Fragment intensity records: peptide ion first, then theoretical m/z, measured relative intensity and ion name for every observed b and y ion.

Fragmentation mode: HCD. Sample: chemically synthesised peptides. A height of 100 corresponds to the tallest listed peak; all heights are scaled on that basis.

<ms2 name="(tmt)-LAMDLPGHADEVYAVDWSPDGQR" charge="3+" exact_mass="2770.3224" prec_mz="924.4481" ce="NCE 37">
<x>175.119 303.178 343.254 360.199 414.291 475.226 532.792 545.332 568.310 572.279 625.824 659.311 660.359 690.345 739.879 773.443 821.411 845.390 856.929 870.496 906.464 927.517 960.417 963.977 1059.485 1064.576 1130.522 1135.613 1250.640 1293.586 1392.654 1521.697 1636.724 1707.761</x>
<abundance>13 1 10 69 10 4 37 6 20 14 67 12 100 73 23 68 7 55 4 6 1 50 19 2 16 3 20 1 2 27 8 5 6 5</abundance>
<assignment>"y1" "y2" "b1" "y3" "b2" "y4" "b8++" "b3" "b9++" "y5" "b10++" "y6" "b4" "b11++" "b12++" "b5" "b13++" "y7" "b14++" "b6" "b15++" "b7" "y8" "b16++" "y9" "b8" "y10" "b9" "b10" "y11" "y12" "y13" "y14" "y15"</assignment>
</ms2>

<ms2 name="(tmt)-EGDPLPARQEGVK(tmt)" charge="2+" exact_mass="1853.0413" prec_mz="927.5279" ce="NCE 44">
<x>359.213 376.276 416.234 475.344 531.261 532.366 557.333 628.314 661.408 662.401 741.398 789.467 1113.658 1323.795</x>
<abundance>27 32 18 6 100 22 3 14 8 10 13 10 5 18</abundance>
<assignment>"b1" "y1" "b2" "y2" "b3" "y3" "y8++" "b4" "y4" "y10++" "b5" "y5" "y8" "y10"</assignment>
</ms2>

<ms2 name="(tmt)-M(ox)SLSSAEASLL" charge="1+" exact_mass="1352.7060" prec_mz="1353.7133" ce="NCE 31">
<x>245.186 377.206 464.238 577.322 664.354 751.386 822.423 951.465 1022.503 1109.535 1222.619</x>
<abundance>2 50 34 63 51 45 45 100 71 72 28</abundance>
<assignment>"y2" "b1" "b2" "b3" "b4" "b5" "b6" "b7" "b8" "b9" "b10"</assignment>
</ms2>

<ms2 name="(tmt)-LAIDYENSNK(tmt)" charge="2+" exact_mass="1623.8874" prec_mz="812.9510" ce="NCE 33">
<x>343.254 376.276 414.291 490.319 527.375 577.351 642.402 691.394 805.466 820.436 934.508 983.500 1048.551 1098.526 1135.583 1211.611 1249.626 1282.648</x>
<abundance>90 40 95 21 45 22 100 30 14 17 16 47 7 29 5 16 5 23</abundance>
<assignment>"b1" "y1" "b2" "y2" "b3" "y3" "b4" "y4" "b5" "y5" "b6" "y6" "b7" "y7" "b8" "y8" "b9" "y9"</assignment>
</ms2>

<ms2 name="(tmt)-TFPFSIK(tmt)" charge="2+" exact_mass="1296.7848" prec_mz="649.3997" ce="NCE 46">
<x>331.218 376.276 478.286 489.360 575.339 576.392 722.407 723.460 809.440 820.513 967.581</x>
<abundance>100 57 34 16 2 21 6 8 6 19 2</abundance>
<assignment>"b1" "y1" "b2" "y2" "b3" "y3" "b4" "y4" "b5" "y5" "y6"</assignment>
</ms2>

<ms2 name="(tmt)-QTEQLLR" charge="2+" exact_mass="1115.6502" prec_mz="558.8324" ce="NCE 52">
<x>175.119 288.203 358.229 401.287 459.276 529.346 588.319 658.388 716.378 759.436</x>
<abundance>100 10 38 6 25 9 46 3 21 4</abundance>
<assignment>"y1" "y2" "b1" "y3" "b2" "y4" "b3" "y5" "b4" "y6"</assignment>
</ms2>

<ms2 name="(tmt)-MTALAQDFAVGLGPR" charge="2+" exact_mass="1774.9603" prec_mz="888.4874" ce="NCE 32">
<x>175.119 272.172 329.193 361.211 442.277 462.258 499.299 533.295 598.367 646.380 669.404 717.417 816.473 845.475 931.500 960.502 1059.558 1107.571 1130.595 1178.608 1243.679 1277.676 1314.716 1334.698 1415.764 1447.782 1504.803 1601.856</x>
<abundance>6 6 13 61 5 38 19 54 7 58 9 36 100 17 20 71 27 9 51 21 29 16 25 10 44 9 4 3</abundance>
<assignment>"y1" "y2" "y3" "b1" "y4" "b2" "y5" "b3" "y6" "b4" "y7" "b5" "y8" "b6" "y9" "b7" "y10" "b8" "y11" "b9" "y12" "b10" "y13" "b11" "y14" "b12" "b13" "b14"</assignment>
</ms2>

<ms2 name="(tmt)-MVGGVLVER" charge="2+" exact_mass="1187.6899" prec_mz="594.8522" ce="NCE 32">
<x>175.119 361.211 460.279 574.322 673.390 729.425 786.474 828.494 885.543 1014.586</x>
<abundance>100 38 25 25 88 50 100 75 50 75</abundance>
<assignment>"y1" "b1" "b2" "b4" "b5" "y7" "b6" "y8" "b7" "b8"</assignment>
</ms2>

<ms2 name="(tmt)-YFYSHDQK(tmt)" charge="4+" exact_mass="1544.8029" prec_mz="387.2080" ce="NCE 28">
<x>376.276 378.714 393.234 422.230 503.761 504.334 540.302 577.296 619.361 756.420 843.452</x>
<abundance>60 90 3 56 44 65 40 5 100 5 3</abundance>
<assignment>"y1" "y4++" "b1" "y5++" "y6++" "y2" "b2" "y7++" "y3" "y4" "y5"</assignment>
</ms2>

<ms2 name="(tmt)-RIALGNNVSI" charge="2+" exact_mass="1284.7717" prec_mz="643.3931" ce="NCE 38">
<x>132.102 219.134 370.753 386.271 427.774 484.796 534.330 570.393 577.846 683.477 740.498 854.541 968.584 1067.652</x>
<abundance>5 15 1 4 16 100 24 2 13 2 2 8 22 2</abundance>
<assignment>"y1" "y2" "b5++" "b1" "b6++" "b7++" "b8++" "b3" "b9++" "b4" "b5" "b6" "b7" "b8"</assignment>
</ms2>

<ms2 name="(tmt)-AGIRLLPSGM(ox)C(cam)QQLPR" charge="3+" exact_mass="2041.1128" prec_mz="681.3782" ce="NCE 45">
<x>175.119 272.172 301.207 314.211 358.229 370.753 385.256 427.295 471.313 475.821 513.314 519.337 547.848 621.366 641.373 740.498 801.404 1094.688</x>
<abundance>68 90 40 100 78 18 22 30 76 6 20 14 70 18 52 6 34 8</abundance>
<assignment>"y1" "y2" "b1" "b4++" "b2" "b5++" "y3" "b6++" "b3" "b7++" "y4" "b8++" "b9++" "b10++" "y5" "b5" "y6" "b9"</assignment>
</ms2>

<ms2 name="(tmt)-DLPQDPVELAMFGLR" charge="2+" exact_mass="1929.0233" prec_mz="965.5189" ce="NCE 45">
<x>175.119 288.203 345.197 458.281 492.293 555.334 623.333 683.393 694.370 798.419 807.455 936.497 1123.583 1132.618</x>
<abundance>17 2 100 19 4 3 3 4 3 19 6 2 1 18</abundance>
<assignment>"y1" "y2" "b1" "b2" "y4" "b3" "y5" "b4" "y6" "b5" "y7" "y8" "b8" "y10"</assignment>
</ms2>